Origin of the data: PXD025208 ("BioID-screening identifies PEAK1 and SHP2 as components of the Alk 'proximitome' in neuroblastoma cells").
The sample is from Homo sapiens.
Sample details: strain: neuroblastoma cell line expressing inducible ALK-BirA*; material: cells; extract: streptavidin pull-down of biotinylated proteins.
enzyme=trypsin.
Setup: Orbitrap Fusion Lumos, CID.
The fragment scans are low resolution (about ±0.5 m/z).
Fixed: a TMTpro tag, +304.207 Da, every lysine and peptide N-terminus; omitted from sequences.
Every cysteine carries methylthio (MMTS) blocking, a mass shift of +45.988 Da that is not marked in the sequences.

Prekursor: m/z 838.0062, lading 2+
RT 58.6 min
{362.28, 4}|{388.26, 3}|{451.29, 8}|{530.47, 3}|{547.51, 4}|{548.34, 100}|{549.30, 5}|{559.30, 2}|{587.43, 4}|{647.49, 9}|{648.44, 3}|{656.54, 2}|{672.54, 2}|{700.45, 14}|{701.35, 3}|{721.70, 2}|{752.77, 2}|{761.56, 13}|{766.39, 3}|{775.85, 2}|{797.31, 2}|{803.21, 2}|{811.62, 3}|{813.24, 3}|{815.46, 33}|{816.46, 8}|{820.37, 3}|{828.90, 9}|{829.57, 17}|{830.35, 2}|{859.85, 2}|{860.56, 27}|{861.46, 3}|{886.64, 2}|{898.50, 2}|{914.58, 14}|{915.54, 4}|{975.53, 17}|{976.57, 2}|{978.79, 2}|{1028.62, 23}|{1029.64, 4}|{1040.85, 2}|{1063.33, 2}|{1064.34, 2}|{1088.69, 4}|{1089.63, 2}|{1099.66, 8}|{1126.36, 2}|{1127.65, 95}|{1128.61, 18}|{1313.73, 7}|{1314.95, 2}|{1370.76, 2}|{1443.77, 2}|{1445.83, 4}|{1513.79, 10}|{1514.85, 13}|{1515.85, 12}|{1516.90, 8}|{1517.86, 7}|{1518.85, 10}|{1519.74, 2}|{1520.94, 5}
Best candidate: GPQIDVNVPK (99%)
Mods: only the fixed ones
Elemental formula: C63[13C]14H129N15[15N]4O21
Order taken from the database: P2-Q3
Fragment ions:
548.34 y2+
1127.65 b8+
815.46 b5+
860.56 y5+
1028.62 b7+
1128.61 b8+ 13C
975.53 y6+
700.45 b4+
914.58 b6+
761.56 y4+
647.49 y3+
828.90 precursor-H2O++
451.29 y1+
816.46 b5+ 13C
1099.66 a8+
1313.73 y9+
549.30 y2+ 13C
587.43 b3+
362.28 b1+
1029.64 b7+ 13C
1088.69 y7+
915.54 b6+ 13C
861.46 y5+ 13C
530.47 y2-H2O+
701.35 b4+ 13C
648.44 y3+ 13C
976.57 y6+ 13C
672.54 a4+
1089.63 y7+ 13C